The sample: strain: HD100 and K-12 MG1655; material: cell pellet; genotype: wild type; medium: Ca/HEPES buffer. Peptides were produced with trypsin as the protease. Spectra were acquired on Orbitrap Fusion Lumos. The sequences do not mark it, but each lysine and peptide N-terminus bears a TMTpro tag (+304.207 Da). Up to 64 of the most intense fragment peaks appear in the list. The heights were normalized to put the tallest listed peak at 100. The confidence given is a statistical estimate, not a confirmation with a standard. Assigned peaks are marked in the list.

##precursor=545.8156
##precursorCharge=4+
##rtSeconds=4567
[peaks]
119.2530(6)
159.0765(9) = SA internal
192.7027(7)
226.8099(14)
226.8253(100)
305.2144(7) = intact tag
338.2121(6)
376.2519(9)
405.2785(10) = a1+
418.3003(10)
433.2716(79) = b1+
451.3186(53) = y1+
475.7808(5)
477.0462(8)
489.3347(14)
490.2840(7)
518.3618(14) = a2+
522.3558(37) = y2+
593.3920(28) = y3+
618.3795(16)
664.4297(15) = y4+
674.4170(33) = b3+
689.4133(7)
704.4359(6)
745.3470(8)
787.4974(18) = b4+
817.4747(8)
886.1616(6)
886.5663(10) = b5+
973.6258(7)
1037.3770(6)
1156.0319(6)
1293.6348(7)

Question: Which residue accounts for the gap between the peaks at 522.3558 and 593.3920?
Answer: Gap: 71.0362 | Match: alanine (A) | Residue mass: 71.0371

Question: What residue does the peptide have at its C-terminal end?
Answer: It is lysine (K).

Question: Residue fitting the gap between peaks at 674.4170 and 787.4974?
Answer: gap=113.0804; residue=leucine or isoleucine (L/I); residue mass=113.0841

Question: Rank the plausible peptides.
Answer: QLQLVSAEDDLAAAK
Confidence: almost certain

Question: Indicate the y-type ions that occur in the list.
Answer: y1, y2, y3 and y4.

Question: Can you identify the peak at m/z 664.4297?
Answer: That peak, m/z 664.4297, is y4+: the last 4 residues (AAAK), charge 1+.

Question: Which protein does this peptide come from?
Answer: Uncharacterized protein (Bd1797, Q6MM47), residues 239 to 253.